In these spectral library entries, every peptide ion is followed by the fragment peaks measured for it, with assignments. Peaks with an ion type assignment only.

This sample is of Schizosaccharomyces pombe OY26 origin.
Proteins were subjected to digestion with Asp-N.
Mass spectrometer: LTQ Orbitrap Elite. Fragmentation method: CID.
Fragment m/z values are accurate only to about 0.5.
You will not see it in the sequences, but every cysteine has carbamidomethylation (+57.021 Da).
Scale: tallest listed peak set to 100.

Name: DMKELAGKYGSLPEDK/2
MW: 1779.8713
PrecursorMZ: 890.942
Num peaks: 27
470.20 30 y(4)-H2O
486.36 16 b(4)-H2O
488.22 100 y(4)
504.31 21 b(4)
599.39 21 b(5)-H2O
688.40 18 y(6) or b(6)
704.16 16 y(13) 2+
745.23 36 y(7) or b(7)
760.38 26 b(14) 2+
768.29 51 y(14) 2+
817.84 33 b(15) 2+
824.64 22 y(15)-H2O 2+
833.49 46 y(15) 2+
908.42 59 y(8)
1018.39 16 b(9)-H2O or y(9)-H2O
1036.54 28 y(9) or b(9)
1075.59 14 b(10)-H2O or y(10)-H2O
1093.62 88 y(10)
1094.73 42 y(10) isotope
1164.51 62 y(11)
1165.68 38 y(11) isotope
1275.64 13 b(12)-H2O
1277.73 43 y(12)
1278.68 14 y(12) isotope
1293.53 90 b(12)
1406.67 27 y(13)
1519.77 15 b(14)
How sure: confident